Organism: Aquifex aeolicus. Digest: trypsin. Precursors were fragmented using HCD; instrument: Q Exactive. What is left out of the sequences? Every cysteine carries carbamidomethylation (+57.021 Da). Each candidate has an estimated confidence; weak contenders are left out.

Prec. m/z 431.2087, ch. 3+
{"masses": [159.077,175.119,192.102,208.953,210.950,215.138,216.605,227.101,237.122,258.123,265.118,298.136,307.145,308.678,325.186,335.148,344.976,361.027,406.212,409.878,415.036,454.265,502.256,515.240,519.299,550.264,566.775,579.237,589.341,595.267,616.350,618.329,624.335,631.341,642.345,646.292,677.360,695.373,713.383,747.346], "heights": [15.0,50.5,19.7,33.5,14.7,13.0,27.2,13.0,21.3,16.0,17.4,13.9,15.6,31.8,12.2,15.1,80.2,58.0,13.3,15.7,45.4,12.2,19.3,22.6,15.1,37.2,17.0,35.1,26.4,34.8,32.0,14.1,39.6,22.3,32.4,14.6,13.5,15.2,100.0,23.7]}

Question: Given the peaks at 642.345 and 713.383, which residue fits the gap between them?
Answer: It works out to 71.038, which fits alanine (A) (residue mass 71.037).

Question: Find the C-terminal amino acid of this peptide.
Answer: R, arginine.

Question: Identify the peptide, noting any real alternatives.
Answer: KPEVSTAM[Oxidation]PCR, probability 99%

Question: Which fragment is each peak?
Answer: {"y1": 175.119, "y2": 335.148, "y3^2": 216.605, "y4": 579.237, "b4": 454.265, "b6": 642.345, "b7": 713.383, "y4-64": 515.240, "b6-18": 624.335, "b7-18": 695.373, "precursor-64^3": 409.878}

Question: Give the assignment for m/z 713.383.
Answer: m/z 713.383 corresponds to b7, i.e. the first 7 residues (KPEVSTA), charge 1+.

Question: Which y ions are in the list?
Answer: y1, y2, y3 and y4.

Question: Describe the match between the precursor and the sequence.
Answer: The m/z calculates to 431.2093, so the error is -1.4 ppm.